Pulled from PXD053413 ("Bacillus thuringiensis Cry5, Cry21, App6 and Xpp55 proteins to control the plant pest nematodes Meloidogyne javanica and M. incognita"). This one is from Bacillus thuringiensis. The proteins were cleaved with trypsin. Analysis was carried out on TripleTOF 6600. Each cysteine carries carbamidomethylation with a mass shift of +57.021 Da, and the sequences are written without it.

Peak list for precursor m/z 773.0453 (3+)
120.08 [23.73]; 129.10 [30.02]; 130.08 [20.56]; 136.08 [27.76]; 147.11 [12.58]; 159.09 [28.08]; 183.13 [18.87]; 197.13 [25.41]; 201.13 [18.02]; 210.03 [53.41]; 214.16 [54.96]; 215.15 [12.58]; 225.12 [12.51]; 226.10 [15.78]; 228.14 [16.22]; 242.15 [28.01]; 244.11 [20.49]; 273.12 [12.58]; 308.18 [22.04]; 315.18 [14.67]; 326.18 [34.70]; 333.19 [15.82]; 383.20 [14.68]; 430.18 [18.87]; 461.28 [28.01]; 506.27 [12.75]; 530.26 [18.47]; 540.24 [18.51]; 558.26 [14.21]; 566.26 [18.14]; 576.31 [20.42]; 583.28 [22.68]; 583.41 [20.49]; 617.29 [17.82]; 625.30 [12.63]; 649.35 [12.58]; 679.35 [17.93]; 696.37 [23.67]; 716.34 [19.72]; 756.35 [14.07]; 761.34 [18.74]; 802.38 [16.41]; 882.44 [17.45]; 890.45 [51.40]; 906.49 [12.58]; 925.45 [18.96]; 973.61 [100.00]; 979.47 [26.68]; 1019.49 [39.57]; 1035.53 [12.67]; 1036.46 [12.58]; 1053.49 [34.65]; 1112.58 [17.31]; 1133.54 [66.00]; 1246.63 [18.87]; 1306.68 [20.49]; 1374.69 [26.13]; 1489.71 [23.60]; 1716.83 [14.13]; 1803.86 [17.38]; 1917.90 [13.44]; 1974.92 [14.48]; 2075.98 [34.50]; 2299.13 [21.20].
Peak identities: 129.10 is y1-H2O | 147.11 is y1 | 159.09 is imm. W | 201.13 is int. SL | 214.16 is a2 | 225.12 is b2-NH3 | 242.15 is b2 | 273.12 is int. TGN | 315.18 is y2-H2O | 333.19 is y2 | 383.20 is b4-NH3 | 461.28 is y3 | 576.31 is y4 | 583.28 is b6-H2O | 696.37 is b7-H2O | 802.38 is y12++ | 890.45 is y6 | 925.45 is b9-H2O | 979.47 is y16-NH3++ | 1019.49 is y7 | 1053.49 is b10-H2O | 1133.54 is y8 | 1246.63 is y9 | 1374.69 is y10 | 1489.71 is y11 | 1716.83 is y13 | 1803.86 is y14 | 1917.90 is y15 | 1974.92 is y16 | 2075.98 is y17
Proposed peptides:
1. QLTGNSLNDQINEWQDKWK, probability 99%
Modifications: none; Theoretical neutral mass: 2316.1135 Da; Intensity explained: 50%; Bond coverage: 16 of 18; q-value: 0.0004; Source protein: Polyhydroxyalkanoic acid inclusion protein PhaP (phaP, A0A9X6TKV8); Species: Bacillus thuringiensis; Observed mass: 2316.114 Da; Residues the ladder does not order: Q1-L2, W14-Q15